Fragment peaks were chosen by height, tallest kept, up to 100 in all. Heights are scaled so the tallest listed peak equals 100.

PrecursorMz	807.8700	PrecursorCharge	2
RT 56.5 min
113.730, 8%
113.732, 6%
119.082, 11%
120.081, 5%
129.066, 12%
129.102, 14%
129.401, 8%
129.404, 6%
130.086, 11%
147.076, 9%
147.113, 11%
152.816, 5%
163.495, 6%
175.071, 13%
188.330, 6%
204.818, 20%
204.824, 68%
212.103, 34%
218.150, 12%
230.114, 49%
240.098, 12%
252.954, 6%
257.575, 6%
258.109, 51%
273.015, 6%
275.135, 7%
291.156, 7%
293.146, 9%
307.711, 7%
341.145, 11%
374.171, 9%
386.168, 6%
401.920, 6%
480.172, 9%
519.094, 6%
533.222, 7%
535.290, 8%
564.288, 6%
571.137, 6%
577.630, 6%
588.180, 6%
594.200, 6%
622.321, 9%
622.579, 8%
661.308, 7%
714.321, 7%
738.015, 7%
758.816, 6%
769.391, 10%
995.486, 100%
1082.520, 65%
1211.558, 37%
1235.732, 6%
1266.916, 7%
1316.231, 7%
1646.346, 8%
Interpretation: SSTQESPEFSCTLAK (99%)
Elemental formula: C67H107N17O27S; Intensity explained: 58%; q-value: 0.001; Observed mass: 1613.725 Da
Labelled peaks:
ion	m/z
y9	995.486
y10	1082.520
b3-H2O	258.109
TQ internal	230.114
y11	1211.558
TQ-H2O internal	212.103
y1-H2O	129.102
b2	175.071
y2	218.150
y1	147.113
y1-NH3	130.086
y7	769.391
PEF internal	374.171
a2	147.076
y6	622.321
y5	535.290
y12-H2O++	661.308
b5	533.222
b4-H2O	386.168
Imm-F	120.081

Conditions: Digested with trypsin. Tandem mass spectra were obtained on Q Exactive.